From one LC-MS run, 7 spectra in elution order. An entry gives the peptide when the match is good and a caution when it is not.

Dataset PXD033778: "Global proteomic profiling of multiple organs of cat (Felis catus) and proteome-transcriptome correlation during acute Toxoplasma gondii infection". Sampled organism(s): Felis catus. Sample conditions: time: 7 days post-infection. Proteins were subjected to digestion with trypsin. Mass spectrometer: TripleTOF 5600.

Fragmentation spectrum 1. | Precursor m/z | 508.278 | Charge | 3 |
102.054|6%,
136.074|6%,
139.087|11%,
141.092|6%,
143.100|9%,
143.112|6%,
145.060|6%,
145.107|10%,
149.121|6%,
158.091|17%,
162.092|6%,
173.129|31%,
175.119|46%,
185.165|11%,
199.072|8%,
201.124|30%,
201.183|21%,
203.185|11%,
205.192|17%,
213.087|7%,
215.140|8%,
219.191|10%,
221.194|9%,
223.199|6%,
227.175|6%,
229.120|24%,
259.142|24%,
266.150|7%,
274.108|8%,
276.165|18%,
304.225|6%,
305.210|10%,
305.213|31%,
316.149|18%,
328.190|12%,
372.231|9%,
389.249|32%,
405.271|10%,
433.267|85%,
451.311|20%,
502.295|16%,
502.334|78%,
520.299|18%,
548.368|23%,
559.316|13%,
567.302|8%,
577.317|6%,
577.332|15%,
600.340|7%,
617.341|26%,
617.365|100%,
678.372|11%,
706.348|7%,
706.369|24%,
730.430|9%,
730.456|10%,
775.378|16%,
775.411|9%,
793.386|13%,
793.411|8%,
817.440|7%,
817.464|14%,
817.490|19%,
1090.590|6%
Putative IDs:
1) [iTRAQ8plex]-QSIC[Carbamidomethyl]LTAGRGR - leaning
Assignments: y1 = 175.119 | y6 = 617.341 | y7 = 730.430 | y10 = 1090.590 | b1 = 433.267 | b2 = 520.299 | b4 = 793.411 | y1-NH3 = 158.091 | b2-H2O = 502.295 | b4-H2O = 775.411 | a1 = 405.271 | tag ion = 305.210

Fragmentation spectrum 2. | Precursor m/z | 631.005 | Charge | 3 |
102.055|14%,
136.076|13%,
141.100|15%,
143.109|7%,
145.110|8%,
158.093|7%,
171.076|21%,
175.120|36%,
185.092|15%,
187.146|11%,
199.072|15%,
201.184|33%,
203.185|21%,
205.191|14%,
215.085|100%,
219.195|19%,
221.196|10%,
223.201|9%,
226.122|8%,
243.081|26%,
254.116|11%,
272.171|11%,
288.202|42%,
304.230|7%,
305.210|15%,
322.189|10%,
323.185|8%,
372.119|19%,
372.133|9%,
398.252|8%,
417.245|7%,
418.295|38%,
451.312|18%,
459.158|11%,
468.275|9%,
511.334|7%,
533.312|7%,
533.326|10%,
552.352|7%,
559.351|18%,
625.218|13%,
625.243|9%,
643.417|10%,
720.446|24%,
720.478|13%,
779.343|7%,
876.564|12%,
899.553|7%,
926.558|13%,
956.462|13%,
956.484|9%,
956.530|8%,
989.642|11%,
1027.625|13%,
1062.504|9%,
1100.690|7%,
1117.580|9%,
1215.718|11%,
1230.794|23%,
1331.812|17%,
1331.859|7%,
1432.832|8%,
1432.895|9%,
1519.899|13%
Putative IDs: no peptide assigned

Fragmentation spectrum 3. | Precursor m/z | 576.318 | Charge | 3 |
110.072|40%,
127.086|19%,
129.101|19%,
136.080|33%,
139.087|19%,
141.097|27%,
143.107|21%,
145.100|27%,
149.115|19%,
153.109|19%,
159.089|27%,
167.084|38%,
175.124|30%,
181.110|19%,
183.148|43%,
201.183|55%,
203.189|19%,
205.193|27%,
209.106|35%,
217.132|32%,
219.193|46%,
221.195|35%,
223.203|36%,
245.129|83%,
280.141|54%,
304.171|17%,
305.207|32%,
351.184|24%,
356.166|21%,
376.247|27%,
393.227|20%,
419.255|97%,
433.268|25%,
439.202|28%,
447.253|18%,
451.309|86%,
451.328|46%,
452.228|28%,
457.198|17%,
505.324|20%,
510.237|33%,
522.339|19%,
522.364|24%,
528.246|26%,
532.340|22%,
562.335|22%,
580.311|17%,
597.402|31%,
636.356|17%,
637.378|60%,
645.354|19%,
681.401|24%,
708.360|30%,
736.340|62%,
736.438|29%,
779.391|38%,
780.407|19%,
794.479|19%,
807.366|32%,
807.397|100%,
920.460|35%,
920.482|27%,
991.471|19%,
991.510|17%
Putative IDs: unassigned

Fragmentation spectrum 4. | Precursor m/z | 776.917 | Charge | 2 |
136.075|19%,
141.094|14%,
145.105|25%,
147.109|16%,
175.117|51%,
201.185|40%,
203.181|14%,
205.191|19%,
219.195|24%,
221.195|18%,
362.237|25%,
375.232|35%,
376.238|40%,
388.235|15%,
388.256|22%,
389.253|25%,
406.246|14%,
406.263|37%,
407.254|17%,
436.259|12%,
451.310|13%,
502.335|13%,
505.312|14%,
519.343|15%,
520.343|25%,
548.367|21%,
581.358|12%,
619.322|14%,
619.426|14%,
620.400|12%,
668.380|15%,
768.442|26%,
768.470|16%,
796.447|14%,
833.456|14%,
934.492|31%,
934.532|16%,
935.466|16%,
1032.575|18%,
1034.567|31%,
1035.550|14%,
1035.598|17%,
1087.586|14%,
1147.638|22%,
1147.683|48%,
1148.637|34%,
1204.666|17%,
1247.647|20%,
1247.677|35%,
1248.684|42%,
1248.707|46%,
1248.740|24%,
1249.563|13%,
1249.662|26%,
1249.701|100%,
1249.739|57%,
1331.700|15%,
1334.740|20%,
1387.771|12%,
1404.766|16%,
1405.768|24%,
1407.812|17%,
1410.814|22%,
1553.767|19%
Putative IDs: unidentified

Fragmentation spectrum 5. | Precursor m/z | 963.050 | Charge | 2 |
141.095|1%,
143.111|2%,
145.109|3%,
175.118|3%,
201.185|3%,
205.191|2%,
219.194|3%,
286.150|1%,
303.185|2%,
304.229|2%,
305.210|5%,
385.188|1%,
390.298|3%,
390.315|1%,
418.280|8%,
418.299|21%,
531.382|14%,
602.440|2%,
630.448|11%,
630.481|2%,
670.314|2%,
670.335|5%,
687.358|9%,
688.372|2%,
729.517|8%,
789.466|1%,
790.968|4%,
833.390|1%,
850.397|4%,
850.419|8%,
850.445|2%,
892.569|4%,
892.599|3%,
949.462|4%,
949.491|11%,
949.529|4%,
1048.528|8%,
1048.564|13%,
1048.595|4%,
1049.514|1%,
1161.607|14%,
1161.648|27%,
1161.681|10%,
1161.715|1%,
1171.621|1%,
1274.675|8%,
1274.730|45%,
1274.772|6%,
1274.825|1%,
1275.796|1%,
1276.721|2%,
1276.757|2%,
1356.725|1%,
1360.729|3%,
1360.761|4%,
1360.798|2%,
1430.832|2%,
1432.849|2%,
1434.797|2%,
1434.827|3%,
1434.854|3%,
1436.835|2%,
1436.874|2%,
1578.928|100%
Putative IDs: none found

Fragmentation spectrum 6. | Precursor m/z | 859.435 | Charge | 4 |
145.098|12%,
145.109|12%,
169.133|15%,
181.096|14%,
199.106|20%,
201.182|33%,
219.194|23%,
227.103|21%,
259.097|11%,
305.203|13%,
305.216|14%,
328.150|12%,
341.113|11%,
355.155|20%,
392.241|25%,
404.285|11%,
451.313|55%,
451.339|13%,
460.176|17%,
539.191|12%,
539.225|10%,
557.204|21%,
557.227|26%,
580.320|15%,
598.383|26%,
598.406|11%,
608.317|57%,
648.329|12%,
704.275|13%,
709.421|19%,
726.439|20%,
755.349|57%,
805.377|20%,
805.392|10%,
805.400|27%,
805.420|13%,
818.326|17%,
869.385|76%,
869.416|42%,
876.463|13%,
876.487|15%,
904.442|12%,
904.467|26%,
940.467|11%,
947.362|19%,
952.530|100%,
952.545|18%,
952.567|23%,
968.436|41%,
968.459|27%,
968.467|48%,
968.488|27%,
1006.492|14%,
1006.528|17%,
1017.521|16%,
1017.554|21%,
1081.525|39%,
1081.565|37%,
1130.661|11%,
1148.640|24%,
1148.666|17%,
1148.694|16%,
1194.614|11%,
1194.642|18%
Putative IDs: none found

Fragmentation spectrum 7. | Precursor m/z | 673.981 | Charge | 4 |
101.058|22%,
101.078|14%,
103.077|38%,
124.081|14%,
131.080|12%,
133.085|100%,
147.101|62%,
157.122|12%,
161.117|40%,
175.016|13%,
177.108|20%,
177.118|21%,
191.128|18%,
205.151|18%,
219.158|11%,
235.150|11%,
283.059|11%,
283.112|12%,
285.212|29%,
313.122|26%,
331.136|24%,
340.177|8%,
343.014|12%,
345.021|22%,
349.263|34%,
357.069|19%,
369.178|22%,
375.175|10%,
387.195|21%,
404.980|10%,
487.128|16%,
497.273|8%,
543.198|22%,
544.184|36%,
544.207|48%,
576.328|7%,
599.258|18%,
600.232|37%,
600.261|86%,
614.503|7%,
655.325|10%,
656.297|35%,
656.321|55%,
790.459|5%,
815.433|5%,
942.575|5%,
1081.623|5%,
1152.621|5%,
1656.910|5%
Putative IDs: unidentified